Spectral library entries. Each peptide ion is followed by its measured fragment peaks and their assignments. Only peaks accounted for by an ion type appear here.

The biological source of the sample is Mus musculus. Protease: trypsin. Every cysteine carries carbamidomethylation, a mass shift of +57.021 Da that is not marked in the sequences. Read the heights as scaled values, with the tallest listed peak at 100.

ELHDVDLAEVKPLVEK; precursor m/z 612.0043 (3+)
1022.492 | 9 <b9+>
1004.461 | 9 <b9-H2O+>
941.557 | 12 <y8+>
893.435 | 11 <b8+>
822.408 | 9 <b7+>
812.526 | 12 <y7+>
727.908 | 10 <y13++>
713.451 | 15 <y6+>
709.315 | 13 <b6+>
691.306 | 14 <b6-H2O+>
605.998 | 25 <p-H2O+++>
585.359 | 48 <y5+>
576.271 | 9 <b5-H2O+>
439.251 | 9 <PLVE internal>
380.193 | 9 <b3+>
276.156 | 10 <y2+>
258.144 | 15 <y2-H2O+>
215.139 | 22 <a2+>
147.113 | 37 <y1+>
130.086 | 24 <y1-NH3+>
129.102 | 100 <y1-H2O+>
110.072 | 71 <H immonium>
102.055 | 21 <a1+>
Conf.: confident

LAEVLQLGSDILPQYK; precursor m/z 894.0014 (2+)
1244.644 | 10 <y11-NH3+>
1133.618 | 23 <y10+>
1116.587 | 10 <y10-NH3+>
1020.537 | 36 <y9+>
648.370 | 12 <y5+>
535.288 | 100 <y4+>
526.323 | 9 <b5+>
413.239 | 18 <b4+>
385.241 | 12 <a4+>
314.172 | 32 <b3+>
310.176 | 14 <y2+>
300.155 | 13 <AEV internal>
185.129 | 29 <b2+>
157.133 | 10 <a2+>
147.113 | 48 <y1+>
136.076 | 34 <Y immonium>
130.086 | 12 <y1-NH3+>
129.102 | 54 <y1-H2O+>
102.055 | 9 <E immonium>
101.072 | 20 <Q immonium>
Conf.: confident

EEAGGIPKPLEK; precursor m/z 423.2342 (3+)
711.440 | 48 <y6+>
486.292 | 36 <y4+>
469.787 | 14 <y9++>
356.222 | 26 <y6++>
276.155 | 9 <y2+>
258.144 | 8 <y2-H2O+>
241.080 | 13 <b2-H2O+>
147.113 | 95 <y1+>
130.086 | 68 <y1-NH3+>
129.102 | 100 <y1-H2O+>
102.055 | 17 <a1+>
Conf.: confident